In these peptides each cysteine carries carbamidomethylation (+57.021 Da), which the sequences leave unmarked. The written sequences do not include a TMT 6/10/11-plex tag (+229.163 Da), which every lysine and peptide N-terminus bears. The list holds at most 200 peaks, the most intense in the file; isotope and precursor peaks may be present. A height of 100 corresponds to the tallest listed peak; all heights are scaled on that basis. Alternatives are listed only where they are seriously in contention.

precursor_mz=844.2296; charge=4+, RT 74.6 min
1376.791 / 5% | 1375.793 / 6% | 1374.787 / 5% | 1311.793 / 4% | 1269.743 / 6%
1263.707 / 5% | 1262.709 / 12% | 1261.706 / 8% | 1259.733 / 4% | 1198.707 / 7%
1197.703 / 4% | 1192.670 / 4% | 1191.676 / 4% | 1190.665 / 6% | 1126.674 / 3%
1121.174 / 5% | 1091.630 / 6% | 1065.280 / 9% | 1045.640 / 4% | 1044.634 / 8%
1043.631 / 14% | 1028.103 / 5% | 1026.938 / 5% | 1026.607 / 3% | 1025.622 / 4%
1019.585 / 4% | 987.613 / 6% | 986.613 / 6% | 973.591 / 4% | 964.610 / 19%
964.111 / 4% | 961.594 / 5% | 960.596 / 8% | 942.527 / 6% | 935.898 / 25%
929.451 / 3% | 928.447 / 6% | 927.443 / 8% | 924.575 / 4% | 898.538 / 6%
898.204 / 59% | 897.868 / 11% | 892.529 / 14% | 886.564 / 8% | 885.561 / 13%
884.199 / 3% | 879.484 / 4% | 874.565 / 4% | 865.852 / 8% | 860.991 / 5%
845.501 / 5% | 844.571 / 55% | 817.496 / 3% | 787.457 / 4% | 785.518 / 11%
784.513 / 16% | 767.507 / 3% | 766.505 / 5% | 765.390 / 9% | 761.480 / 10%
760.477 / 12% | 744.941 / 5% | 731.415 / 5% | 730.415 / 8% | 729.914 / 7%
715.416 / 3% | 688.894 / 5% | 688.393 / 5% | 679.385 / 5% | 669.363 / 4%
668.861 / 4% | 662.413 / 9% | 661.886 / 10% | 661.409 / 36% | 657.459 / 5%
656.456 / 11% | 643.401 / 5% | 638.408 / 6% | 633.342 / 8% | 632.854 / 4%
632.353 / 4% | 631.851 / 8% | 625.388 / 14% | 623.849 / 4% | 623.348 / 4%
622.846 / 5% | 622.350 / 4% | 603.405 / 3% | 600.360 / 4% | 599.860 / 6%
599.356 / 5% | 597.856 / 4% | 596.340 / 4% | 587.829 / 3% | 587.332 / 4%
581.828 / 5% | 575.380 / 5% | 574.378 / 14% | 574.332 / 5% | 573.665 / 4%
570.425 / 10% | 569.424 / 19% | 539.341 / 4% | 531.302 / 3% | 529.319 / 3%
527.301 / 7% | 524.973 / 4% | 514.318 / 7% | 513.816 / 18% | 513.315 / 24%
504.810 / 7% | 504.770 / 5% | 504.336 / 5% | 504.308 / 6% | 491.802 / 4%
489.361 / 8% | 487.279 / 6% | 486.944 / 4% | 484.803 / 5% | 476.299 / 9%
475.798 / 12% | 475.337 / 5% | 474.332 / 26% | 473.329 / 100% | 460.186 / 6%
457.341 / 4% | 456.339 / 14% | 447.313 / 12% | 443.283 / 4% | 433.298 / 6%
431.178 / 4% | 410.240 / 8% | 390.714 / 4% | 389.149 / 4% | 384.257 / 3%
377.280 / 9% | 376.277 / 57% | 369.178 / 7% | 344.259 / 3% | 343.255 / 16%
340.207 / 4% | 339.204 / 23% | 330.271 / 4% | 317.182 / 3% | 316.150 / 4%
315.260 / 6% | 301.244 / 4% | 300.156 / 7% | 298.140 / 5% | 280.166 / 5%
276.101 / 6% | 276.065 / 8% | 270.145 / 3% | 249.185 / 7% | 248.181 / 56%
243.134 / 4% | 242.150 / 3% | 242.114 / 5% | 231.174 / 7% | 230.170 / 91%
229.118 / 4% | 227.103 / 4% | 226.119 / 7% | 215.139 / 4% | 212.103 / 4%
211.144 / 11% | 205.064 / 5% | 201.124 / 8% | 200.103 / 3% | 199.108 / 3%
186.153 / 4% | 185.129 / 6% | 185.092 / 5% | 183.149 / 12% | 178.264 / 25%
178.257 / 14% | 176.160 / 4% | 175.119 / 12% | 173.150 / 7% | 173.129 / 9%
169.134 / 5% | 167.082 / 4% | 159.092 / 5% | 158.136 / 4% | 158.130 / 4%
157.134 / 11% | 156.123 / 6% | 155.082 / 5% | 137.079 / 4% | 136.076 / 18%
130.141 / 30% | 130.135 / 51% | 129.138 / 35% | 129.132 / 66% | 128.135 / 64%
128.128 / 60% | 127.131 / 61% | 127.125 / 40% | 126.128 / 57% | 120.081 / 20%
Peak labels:
m/z 376.277: y1
m/z 473.329: y2
m/z 574.378: y3
m/z 661.409: y4
m/z 760.477: y5
m/z 960.596: y7
m/z 343.255: b1
m/z 456.339: b2
m/z 569.424: b3
m/z 656.456: b4
m/z 784.513: b5
m/z 885.561: b6
m/z 986.613: b7
m/z 1043.631: b8
m/z 1190.665: b9
m/z 1261.706: b10
m/z 1374.787: b11
m/z 643.401: y4-18
m/z 766.505: b5-18
m/z 1025.622: b8-18
m/z 1026.607: b8-17
m/z 1126.674: b9-64
m/z 1197.703: b10-64
m/z 315.260: a1
m/z 276.101: internal GM[Oxidation]A
m/z 298.140: internal SLD-18
m/z 316.150: internal SLD
m/z 339.204: internal PLQ
m/z 410.240: internal PLQA
m/z 431.178: internal SLDD
m/z 230.170: intact tag
m/z 126.128: reporter
m/z 127.125: reporter
m/z 127.131: reporter
m/z 128.128: reporter
m/z 128.135: reporter
m/z 129.132: reporter
m/z 129.138: reporter
m/z 130.135: reporter
m/z 130.141: reporter
m/z 231.174: intact tag M+1
m/z 340.207: internal PLQ M+1
m/z 344.259: b1 M+1
m/z 377.280: y1 M+1
m/z 457.341: b2 M+1
m/z 474.332: y2 M+1
m/z 475.337: y2 M+2
m/z 570.425: b3 M+1
m/z 575.380: y3 M+1
m/z 657.459: b4 M+1
m/z 662.413: y4 M+1
m/z 761.480: y5 M+1
m/z 767.507: b5-18 M+1
m/z 785.518: b5 M+1
m/z 886.564: b6 M+1
m/z 961.594: y7 M+1
m/z 987.613: b7 M+1
m/z 1044.634: b8 M+1
m/z 1045.640: b8 M+2
m/z 1191.676: b9 M+1
m/z 1192.670: b9 M+2
m/z 1262.709: b10 M+1
m/z 1263.707: b10 M+2
m/z 1375.793: b11 M+1
m/z 1376.791: b11 M+2
ID: ILLSQTTGM[Oxidation]AIPLQASSLDDISLVSTPK, probability 99%
Modifications: oxidation on M9; Monoisotopic mass: 3372.8832 Da; Matched intensity: 53%; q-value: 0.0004; Measured neutral mass: 3372.889 Da

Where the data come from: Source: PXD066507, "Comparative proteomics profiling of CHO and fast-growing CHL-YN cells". The material is from Cricetulus griseus. Conditions of this sample: tmt channels: CHO-K1-IgG cells, CHL-YN-IgG cells, lung tissue (triplicates); fraction: 24. Protein cleavage by trypsin. Fragment spectra were generated by HCD and measured on Orbitrap Fusion Lumos.